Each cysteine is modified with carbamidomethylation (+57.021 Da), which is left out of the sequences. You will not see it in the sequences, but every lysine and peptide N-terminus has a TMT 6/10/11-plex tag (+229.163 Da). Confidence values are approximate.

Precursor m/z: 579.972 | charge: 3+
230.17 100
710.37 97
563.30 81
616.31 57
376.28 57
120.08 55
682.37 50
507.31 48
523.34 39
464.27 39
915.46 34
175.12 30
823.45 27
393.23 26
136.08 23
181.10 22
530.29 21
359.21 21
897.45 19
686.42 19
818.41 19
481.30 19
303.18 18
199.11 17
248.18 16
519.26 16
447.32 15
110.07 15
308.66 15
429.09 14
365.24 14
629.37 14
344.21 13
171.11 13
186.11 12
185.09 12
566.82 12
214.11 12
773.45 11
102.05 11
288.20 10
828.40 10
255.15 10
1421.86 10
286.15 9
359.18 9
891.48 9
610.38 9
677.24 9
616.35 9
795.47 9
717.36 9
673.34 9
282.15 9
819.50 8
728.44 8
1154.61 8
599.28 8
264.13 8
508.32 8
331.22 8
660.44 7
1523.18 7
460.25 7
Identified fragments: whole tag = 230.17, b4 = 710.37, b3 = 563.30, y5 = 616.31, immonium F = 120.08, a4 = 682.37, y8 = 915.46, y1 = 175.12, b5 = 823.45, b1 = 359.21, y8-H2O = 897.45, y7 = 818.41, y2 = 303.18, y4 = 519.26, y5++ = 308.66, immonium E = 102.05, y2-NH3 = 286.15, y6++ = 359.18, a5 = 795.47, y6 = 717.36, y5-NH3 = 599.28, a1 = 331.22
Top candidate: EFGFLPTTPSEQR
Confidence: 99%
Modifications: only the fixed ones | Calculated mass: 1736.8936 Da | Share of listed intensity explained: 52% | Backbone bonds with an ion: 10 of 12 | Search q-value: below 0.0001 | Source protein: Syntaxin-7 (Stx7, O70257) | Protein positions: 72-84 | Measured neutral mass: 1736.894 Da | Order not fixed by the main ion series: F2-G3, S10-E11

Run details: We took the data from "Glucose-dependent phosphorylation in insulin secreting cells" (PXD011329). The sample was obtained from Rattus norvegicus. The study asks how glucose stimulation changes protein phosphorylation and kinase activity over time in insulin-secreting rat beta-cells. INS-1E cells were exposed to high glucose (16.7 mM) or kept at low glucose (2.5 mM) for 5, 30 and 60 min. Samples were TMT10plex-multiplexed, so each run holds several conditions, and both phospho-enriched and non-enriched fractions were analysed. Conditions of this sample: strain: INS-1E; material: cell lysate; medium: Krebs-Ringer bicarbonate HEPES buffer; multiplexed conditions: high glucose 16.7 mM and low glucose 2.5 mM at 5, 30 and 60 min. The sample was digested using trypsin. MS used: LTQ Orbitrap Elite.